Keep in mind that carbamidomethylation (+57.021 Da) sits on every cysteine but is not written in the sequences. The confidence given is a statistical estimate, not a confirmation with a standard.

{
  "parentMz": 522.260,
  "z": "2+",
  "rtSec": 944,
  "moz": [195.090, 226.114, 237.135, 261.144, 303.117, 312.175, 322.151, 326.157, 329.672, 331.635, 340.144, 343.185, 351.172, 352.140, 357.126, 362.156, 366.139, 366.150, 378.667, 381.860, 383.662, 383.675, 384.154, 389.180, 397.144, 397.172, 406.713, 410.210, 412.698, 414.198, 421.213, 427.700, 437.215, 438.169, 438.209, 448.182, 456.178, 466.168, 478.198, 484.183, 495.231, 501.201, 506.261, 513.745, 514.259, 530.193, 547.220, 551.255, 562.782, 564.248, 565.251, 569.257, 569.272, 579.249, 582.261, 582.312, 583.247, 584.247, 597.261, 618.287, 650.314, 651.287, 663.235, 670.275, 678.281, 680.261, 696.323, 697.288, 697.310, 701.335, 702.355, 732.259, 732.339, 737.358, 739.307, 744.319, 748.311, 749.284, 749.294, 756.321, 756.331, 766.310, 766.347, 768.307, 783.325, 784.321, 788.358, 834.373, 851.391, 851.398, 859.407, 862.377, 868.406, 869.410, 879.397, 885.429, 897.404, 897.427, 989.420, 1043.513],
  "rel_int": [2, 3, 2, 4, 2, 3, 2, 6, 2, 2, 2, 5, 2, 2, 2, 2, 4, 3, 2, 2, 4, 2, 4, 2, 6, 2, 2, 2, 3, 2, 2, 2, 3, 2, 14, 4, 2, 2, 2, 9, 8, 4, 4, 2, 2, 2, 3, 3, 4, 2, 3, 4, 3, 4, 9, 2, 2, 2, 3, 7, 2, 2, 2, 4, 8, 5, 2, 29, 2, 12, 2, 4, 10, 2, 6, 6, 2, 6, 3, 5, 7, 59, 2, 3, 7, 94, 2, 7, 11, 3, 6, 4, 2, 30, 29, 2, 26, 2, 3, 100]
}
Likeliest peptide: not identified
Precursor neutral mass: 1042.505 Da

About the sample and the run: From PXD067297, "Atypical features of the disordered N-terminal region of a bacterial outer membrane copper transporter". Sample: Caulobacter vibrioides NA1000. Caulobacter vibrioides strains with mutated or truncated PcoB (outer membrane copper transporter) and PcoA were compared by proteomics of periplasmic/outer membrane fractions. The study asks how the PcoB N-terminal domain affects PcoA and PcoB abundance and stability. The sample: strain: NA1000; medium: PYE. Digest: trypsin. Instrument: timsTOF Pro.